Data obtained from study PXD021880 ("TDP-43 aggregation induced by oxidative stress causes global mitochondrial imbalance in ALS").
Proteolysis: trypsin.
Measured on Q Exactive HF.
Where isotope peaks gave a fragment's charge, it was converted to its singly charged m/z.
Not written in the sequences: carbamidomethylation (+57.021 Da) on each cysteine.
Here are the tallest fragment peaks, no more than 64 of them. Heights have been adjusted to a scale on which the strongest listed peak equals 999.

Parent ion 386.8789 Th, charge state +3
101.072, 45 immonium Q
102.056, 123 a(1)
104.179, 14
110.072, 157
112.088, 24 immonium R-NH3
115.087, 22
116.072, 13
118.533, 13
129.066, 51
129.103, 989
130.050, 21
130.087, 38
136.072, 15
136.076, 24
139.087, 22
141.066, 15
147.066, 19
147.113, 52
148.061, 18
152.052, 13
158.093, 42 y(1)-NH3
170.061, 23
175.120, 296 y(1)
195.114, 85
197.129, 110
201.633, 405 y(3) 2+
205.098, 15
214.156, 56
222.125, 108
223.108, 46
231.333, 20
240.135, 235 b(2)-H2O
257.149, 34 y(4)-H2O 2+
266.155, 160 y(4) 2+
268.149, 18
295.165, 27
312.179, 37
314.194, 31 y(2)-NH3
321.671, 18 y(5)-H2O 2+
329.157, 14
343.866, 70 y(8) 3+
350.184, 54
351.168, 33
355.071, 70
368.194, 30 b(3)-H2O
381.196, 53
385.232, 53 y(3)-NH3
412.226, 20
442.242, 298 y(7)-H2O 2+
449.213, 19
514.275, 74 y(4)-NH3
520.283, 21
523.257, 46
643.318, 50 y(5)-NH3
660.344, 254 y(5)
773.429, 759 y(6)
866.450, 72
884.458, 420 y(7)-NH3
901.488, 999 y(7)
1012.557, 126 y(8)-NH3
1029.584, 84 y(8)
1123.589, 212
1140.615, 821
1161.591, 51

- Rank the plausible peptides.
  EKQLEEARR (firm)